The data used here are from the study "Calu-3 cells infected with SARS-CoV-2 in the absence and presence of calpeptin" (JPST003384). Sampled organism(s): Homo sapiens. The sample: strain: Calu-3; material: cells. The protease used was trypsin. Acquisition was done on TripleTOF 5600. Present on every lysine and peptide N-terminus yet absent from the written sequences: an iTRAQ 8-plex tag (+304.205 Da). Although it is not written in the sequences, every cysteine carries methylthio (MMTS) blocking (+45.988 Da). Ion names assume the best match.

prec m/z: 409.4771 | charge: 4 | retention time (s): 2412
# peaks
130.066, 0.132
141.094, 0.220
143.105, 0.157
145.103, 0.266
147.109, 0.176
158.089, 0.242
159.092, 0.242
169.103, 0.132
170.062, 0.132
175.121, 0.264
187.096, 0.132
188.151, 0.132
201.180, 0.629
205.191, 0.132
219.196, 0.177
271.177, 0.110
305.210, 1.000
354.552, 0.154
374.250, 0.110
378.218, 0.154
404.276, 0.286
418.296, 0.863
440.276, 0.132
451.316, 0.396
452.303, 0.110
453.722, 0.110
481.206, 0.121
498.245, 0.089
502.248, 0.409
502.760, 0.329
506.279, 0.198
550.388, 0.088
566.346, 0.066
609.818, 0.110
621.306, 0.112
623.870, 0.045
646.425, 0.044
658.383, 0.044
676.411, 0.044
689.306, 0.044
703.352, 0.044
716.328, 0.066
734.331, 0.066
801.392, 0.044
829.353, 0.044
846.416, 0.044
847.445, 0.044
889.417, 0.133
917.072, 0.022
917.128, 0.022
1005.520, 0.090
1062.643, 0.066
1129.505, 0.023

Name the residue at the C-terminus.
That is arginine (R).

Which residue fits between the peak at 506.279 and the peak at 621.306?
The interval measures 115.027 and matches aspartate (D), residue mass 115.027.

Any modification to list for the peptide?
No, nothing to report.

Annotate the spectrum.
175.121 (y1); 506.279 (y4); 621.306 (y5); 453.722 (y7²⁺); 502.248 (y8²⁺); 418.296 (b1); 271.177 (y2-NH3); 889.417 (y7-NH3); 305.210 (cleaved tag)

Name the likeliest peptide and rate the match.
LVDPERDMSLR
Est. probability: 99%

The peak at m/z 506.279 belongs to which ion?
m/z 506.279 is assigned as y4, that is, the last 4 residues (MSLR), charge 1+.

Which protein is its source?
Caprin-1 (CAPRIN1, Q14444), residues 192 to 202.